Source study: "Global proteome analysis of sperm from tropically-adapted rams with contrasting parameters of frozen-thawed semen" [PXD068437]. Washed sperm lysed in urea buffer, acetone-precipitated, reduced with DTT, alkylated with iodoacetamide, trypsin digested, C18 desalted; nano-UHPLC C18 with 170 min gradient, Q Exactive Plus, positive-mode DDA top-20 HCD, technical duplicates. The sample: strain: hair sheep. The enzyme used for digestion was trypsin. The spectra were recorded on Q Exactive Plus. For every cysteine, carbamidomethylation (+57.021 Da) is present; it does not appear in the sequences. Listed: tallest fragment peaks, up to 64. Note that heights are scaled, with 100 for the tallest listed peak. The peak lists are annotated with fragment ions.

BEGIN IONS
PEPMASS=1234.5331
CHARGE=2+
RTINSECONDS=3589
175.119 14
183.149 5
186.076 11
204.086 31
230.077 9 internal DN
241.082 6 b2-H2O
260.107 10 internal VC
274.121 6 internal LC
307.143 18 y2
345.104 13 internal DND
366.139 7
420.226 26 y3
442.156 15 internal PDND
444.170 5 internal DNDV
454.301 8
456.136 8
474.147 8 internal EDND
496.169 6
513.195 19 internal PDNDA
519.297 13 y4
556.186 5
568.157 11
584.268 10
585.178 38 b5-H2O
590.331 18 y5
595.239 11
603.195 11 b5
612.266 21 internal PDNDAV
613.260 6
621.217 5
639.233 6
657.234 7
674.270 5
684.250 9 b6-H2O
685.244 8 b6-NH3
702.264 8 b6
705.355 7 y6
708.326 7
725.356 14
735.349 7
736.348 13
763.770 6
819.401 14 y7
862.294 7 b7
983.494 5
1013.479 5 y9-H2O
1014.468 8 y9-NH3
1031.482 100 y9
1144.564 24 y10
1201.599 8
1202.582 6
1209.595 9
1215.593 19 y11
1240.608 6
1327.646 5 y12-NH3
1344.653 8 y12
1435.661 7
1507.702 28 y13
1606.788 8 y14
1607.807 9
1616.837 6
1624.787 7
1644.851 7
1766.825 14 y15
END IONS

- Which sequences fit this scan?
  EEDNDVCVYEALPDNDAVLCK - very strong, 99%

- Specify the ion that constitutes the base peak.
  The peak at m/z 1031.482 is assigned to y9, which represents the last 9 residues (PDNDAVLCK), charge 1+.

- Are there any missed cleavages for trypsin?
  Count: 0.

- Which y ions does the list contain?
  y2, y3, y4, y5, y6, y7, y9, y10, y11, y12, y13, y14 and y15.